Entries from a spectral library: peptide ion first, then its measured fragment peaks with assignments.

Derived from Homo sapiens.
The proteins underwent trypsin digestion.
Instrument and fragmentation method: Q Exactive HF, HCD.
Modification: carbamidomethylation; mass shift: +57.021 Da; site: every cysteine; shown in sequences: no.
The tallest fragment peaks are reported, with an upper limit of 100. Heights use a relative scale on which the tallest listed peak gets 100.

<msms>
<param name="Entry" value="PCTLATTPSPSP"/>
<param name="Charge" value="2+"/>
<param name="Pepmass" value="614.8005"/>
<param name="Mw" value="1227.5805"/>
<mass_to_charge>110.072 115.087 116.071 120.081 127.086 129.066 129.110 136.076 146.137 155.082 156.077 157.097 158.093 159.092 167.082 169.134 171.112 173.129 175.119 181.097 183.113 185.092 185.165 197.104 197.129 199.108 200.140 201.124 203.103 209.140 213.087 213.160 214.130 226.119 228.137 230.114 233.095 239.114 240.098 258.092 282.145 289.160 296.151 297.155 300.155 301.762 309.157 324.148 341.129 359.139 369.180 402.292 416.720 428.261 454.216 460.233 462.234 467.277 472.223 484.239 485.287 498.734 499.745 508.287 544.277 548.235 559.303 585.288 586.347 590.367 596.315 626.296 644.311 647.291 696.358 699.345 700.339 709.328 719.409 727.340 738.382 760.379 772.389 790.448 795.430 796.425 854.425 861.489 871.432 903.435 904.437 911.421 918.518 919.510 923.482 1015.567 1016.553 1027.547 1087.545 1090.517</mass_to_charge>
<intensity>75 10 38 14 6 7 100 35 8 18 8 17 7 8 9 13 16 18 68 7 7 43 29 7 12 12 6 9 10 7 9 10 9 9 6 10 6 8 12 13 9 11 9 9 31 8 7 7 7 12 6 8 6 6 8 34 9 7 6 7 18 7 8 29 6 7 24 11 82 10 7 8 7 9 27 6 7 8 10 8 11 8 6 13 6 10 11 9 11 8 12 7 24 17 7 24 12 6 7 13</intensity>
<annotation>"" "" "y1" "" "" "" "" "" "" "" "" "" "" "" "" "" "" "" "" "" "" "y2-H2O" "" "" "" "" "" "" "y2" "" "" "" "" "" "" "" "" "" "" "b2" "y3-H2O" "" "" "" "y3" "" "" "" "b3-H2O" "b3" "y4-H2O" "" "" "" "b4-H2O" "" "" "" "b4" "y5" "" "" "" "" "" "" "" "y6" "" "" "" "b6-H2O" "b6" "" "" "" "" "" "" "b7-H2O" "" "" "" "" "" "" "" "" "" "" "" "" "" "" "" "" "" "" "" ""</annotation>
</msms>
Probability correct: 0.99

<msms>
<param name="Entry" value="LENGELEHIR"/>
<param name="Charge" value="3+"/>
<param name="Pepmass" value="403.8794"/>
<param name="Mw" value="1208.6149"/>
<mass_to_charge>110.072 112.087 115.050 115.086 116.070 120.081 129.018 129.066 129.110 136.076 141.065 141.102 146.136 152.034 156.076 157.060 157.108 157.133 158.092 159.076 169.060 170.060 171.149 172.071 175.119 175.137 181.096 182.045 185.055 186.087 187.072 187.144 196.144 197.128 199.071 199.144 202.082 214.154 215.139 224.098 226.081 243.134 249.160 259.221 272.134 284.134 287.215 288.134 288.202 289.162 289.201 301.114 301.162 301.754 304.161 306.159 338.181 342.221 359.240 369.198 387.161 395.216 409.214 416.747 417.245 425.265 432.255 447.769 453.207 474.269 482.281 487.299 490.738 496.247 499.298 500.283 518.295 519.297 546.287 553.321 554.308 563.295 564.298 566.290 609.336 614.365 621.340 629.322 631.374 632.383 633.378 667.388 675.326 692.336 693.338 707.371 726.439 796.427 797.476 853.449</mass_to_charge>
<intensity>33 6 4 6 8 22 3 5 99 14 9 4 9 4 6 9 4 8 16 4 8 4 9 8 100 4 4 5 4 10 4 3 7 9 4 5 22 3 48 6 6 21 4 36 7 4 5 9 15 38 4 6 4 4 4 11 20 5 20 8 8 4 6 4 8 20 8 7 7 12 6 3 4 8 6 8 28 46 4 15 22 11 19 4 16 4 20 6 5 19 10 23 7 8 25 4 7 5 7 7</intensity>
<annotation>"imm(H)" "imm(R-NH3)" "" "" "" "" "" "" "" "" "" "" "" "" "" "" "y1-H2O" "" "y1-NH3" "" "" "" "" "" "y1" "" "" "" "" "" "" "" "" "" "" "" "" "" "a2" "" "" "b2" "" "" "" "" "" "" "y2" "" "" "internal ENG" "" "" "" "" "" "" "" "" "" "" "" "" "" "y3" "" "" "b8-NH3 2+" "" "" "" "" "" "" "" "" "" "" "" "y4" "" "" "" "" "" "" "" "" "" "" "y5" "" "" "" "" "" "y6" "" "y7"</annotation>
</msms>
Probability correct: 0.99